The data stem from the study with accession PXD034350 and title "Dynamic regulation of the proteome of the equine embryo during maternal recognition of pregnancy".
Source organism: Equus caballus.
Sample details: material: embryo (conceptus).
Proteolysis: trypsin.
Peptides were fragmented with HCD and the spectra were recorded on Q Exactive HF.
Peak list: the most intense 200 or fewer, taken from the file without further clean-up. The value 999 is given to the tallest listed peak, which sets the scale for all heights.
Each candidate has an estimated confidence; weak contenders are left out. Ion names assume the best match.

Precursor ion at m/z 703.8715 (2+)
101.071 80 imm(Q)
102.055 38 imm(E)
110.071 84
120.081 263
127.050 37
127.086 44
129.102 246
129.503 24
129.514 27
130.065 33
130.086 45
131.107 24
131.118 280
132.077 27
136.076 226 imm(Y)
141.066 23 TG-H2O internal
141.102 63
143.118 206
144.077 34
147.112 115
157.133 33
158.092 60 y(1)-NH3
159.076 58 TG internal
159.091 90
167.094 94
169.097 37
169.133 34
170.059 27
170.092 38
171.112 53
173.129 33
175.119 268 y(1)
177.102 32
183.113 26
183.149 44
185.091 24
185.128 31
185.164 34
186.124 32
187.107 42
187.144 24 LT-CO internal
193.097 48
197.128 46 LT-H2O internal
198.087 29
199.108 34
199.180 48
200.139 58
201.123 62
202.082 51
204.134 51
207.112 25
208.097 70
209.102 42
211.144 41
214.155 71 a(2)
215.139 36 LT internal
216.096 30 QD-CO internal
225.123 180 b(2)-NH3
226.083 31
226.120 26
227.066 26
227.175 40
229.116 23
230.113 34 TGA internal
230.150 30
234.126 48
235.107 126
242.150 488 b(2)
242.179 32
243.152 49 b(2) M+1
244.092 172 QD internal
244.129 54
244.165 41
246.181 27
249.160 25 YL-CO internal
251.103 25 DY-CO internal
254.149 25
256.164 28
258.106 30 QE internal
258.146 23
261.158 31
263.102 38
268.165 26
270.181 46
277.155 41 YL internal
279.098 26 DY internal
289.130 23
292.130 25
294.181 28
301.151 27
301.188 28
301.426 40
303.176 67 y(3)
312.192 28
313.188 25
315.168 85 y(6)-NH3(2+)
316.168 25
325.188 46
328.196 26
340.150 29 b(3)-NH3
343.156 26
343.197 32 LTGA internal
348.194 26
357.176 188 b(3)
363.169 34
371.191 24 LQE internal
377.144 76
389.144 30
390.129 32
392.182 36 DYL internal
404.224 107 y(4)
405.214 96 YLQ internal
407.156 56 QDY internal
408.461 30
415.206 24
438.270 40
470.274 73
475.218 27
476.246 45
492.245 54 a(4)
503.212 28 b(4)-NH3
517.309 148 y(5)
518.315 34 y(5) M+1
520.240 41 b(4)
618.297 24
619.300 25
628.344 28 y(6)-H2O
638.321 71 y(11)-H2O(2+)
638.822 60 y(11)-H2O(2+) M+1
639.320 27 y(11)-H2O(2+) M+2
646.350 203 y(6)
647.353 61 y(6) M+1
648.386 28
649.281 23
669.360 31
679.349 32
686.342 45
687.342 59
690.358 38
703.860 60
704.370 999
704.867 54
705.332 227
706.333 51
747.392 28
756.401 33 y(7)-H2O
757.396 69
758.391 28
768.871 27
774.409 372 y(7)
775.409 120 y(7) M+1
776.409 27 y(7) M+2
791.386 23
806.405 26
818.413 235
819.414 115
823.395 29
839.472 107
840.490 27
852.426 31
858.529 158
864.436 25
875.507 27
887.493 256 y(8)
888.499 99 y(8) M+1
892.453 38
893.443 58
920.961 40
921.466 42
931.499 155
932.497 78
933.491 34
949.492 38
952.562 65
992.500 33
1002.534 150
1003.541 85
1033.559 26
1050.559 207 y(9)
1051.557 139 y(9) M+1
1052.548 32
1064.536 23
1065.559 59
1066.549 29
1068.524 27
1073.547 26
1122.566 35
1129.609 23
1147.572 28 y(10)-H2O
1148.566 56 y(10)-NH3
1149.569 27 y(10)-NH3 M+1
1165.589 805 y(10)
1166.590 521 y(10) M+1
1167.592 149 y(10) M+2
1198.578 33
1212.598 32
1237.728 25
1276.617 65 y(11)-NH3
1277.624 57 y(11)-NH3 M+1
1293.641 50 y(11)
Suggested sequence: IQDYLQELTGAR
Assignment confidence: fairly confident
Could also be: none in contention
Modified residues: none; Elemental formula: C61H99N17O21; Calculated monoisotopic mass: 1405.7201 Da; Mass error: +5.9 ppm; Share of listed intensity explained: 44%; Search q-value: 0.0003; Source protein: Glutaredoxin-1 (GLRX, A0A5F5PPQ9); Precursor neutral mass: 1405.728 Da; Residues the ladder does not order: G10-A11